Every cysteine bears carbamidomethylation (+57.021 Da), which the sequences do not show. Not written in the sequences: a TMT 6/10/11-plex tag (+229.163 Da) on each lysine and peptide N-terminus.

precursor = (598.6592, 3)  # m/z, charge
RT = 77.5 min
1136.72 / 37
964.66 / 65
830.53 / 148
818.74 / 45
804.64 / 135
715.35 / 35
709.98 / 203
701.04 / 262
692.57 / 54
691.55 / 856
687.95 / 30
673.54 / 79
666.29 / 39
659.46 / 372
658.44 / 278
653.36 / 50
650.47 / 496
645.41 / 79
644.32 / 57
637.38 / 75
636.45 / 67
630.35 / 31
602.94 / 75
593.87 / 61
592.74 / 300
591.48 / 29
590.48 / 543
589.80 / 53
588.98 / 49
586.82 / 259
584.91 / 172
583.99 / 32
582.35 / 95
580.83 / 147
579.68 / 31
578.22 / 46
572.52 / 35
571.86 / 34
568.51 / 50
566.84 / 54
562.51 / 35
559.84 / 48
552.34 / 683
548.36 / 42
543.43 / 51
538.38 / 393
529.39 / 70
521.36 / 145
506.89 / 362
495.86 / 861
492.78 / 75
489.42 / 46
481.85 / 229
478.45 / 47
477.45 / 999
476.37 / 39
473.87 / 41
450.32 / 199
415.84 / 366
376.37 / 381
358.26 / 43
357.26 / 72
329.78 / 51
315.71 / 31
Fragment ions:
| m/z | ion |
|---|---|
| 376.37 | y1 |
| 477.45 | y2 |
| 590.48 | y3 |
| 691.55 | y4 |
| 804.64 | y5 |
| 964.66 | y6 |
| 1136.72 | y8 |
| 637.38 | y9^2 |
| 521.36 | b3 |
| 658.44 | b4 |
| 329.78 | b4^2 |
| 830.53 | b6 |
| 415.84 | b6^2 |
| 495.86 | b7^2 |
| 552.34 | b8^2 |
| 602.94 | b9^2 |
| 659.46 | b10^2 |
| 709.98 | b11^2 |
| 572.52 | y3-18 |
| 673.54 | y4-18 |
| 650.47 | b10-18^2 |
| 701.04 | b11-18^2 |
| 592.74 | precursor-18^3 |
| 478.45 | y2 iso1 |
| 591.48 | y3 iso1 |
| 692.57 | y4 iso1 |
Candidate: SGFHGDCLTLTK, 99%
Modified residues: only the fixed ones | Formula: C73[13C]8H130N18[15N]2O23S | Calculated monoisotopic mass: 1792.9548 Da | Matched intensity: 70% | Cleavages seen: 8 of 11 | Taxon: Homo sapiens

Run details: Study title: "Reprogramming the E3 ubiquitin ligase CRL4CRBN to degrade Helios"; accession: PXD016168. The sample analysed here came from Homo sapiens. Conditions of this sample: run type: fraction series; strain: Jurkat; material: cells; health: T-cell acute lymphoblastic leukemia cell line; time: 4 hours; tmt channels: vehicle (DMSO) x3, ALV1 1 µM, ALV2 1 µM; fraction: 19. Protein digestion was performed with trypsin. Fragmentation: CID; instrument: Orbitrap Fusion Lumos. Fragment m/z values are accurate only to about 0.5.